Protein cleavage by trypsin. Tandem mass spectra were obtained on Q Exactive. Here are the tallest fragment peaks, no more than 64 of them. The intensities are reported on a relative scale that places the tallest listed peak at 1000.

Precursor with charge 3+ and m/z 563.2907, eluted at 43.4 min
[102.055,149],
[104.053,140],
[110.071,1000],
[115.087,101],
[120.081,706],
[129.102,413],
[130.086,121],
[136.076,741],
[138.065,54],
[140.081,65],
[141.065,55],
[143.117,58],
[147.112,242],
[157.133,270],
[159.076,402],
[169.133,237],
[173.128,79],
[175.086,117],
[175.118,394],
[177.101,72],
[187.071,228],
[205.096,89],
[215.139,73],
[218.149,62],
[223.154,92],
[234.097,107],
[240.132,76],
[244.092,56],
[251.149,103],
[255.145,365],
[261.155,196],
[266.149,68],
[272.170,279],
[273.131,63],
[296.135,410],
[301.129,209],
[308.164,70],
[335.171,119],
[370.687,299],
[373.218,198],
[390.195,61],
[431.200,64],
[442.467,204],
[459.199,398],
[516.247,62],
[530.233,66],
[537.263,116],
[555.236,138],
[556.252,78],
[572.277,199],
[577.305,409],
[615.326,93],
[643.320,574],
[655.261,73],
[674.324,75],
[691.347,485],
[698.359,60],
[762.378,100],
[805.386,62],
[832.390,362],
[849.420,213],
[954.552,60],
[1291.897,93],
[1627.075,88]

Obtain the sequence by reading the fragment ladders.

Since the precursor at m/z 563.2907 has charge 3+, its neutral mass is 1686.850 Da.

y ladder as read from the C-terminus, with water plus a proton (19.018) as the base:
y1 175.118: +156.100 = R
y2 272.170: +97.052 = P
y3 373.218: +101.048 = T
y5 577.305: +204.087 = a mass that would fit F + G
y6 691.347: +114.042 = N
y7 762.378: +71.031 = A
y8 849.420: +87.042 = S
Last y -> MH+ (whole peptide): 838.44 = a gap of unknown composition

b fragments, read from the N-terminus, starting with one proton (1.007):
b2 159.076: +158.069 = a mass that would fit A + S, or G + T
b3 296.135: +137.059 = H
b4 459.199: +163.064 = Y
b5 572.277: +113.078 = L/I
b6 643.320: +71.043 = A

Across the two ladders, b 643.320 to the complement of y 849.420: 196.12 = a mass that would fit P + V

So far the sequence reads [158.069 Da]HYLA[196.12 Da]SAN[204.087 Da]TPR, with masses in place of the unread parts. Any L could be I.

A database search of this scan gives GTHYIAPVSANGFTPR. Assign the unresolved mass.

- GT: calculated 158.069, observed 158.069
- PV: calculated 196.121, observed 196.12
- GF: calculated 204.090, observed 204.087
Its calculated mass is 1686.848 Da, and the precursor gives 1686.850.

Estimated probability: 99%
Identified fragments: imm. H = 110.071, imm. Y = 136.076, imm. F = 120.081, b6 = 643.320, y6 = 691.347, b3 = 296.135, y5 = 577.305, b2 = 159.076, b4 = 459.199, y1 = 175.118, y2-NH3 = 255.145, y8-NH3 = 832.390, b7²⁺ = 370.687, y2 = 272.170, y8 = 849.420, internal-HY = 301.129, b5 = 572.277, y3 = 373.218, y7 = 762.378, y12²⁺ = 615.326, internal-GF = 205.096, y6-NH3 = 674.324, internal-GF-CO = 177.101, a4 = 431.200, internal-HY-CO = 273.131, b2-H2O = 141.065